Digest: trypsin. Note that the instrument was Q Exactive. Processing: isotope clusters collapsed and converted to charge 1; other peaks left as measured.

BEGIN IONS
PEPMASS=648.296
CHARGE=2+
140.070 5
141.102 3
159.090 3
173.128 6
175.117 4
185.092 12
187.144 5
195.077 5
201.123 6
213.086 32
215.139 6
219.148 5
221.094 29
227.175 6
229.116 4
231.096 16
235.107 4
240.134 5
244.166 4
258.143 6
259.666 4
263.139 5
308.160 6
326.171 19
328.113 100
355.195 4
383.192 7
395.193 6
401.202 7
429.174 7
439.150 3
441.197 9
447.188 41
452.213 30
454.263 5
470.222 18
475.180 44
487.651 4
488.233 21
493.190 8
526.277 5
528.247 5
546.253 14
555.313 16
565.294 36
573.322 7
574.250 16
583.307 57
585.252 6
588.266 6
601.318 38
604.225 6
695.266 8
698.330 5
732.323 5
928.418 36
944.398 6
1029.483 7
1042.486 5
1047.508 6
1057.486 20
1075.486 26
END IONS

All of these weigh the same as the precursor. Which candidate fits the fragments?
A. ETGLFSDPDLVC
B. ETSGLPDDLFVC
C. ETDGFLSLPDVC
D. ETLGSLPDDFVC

Choice D, ETLGSLPDDFVC. Tally of matched b and y ions: 5 for A, 5 for B, 4 for C and 8 for D.

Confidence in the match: near certain, 99%
Ions assigned:
213.086	b2-H2O
221.094	y2
231.096	b2
240.134	int. LGS-H2O
258.143	int. LGS
326.171	b3-H2O
328.113	int. PDD
355.195	int. GSLP
383.192	b4-H2O
401.202	b4
441.197	int. LPDD
470.222	b5-H2O
475.180	int. PDDF
488.233	b5
573.322	a6
574.250	int. PDDFV
583.307	b6-H2O
601.318	b6
695.266	y6
928.418	b9
1057.486	b10-H2O
1075.486	b10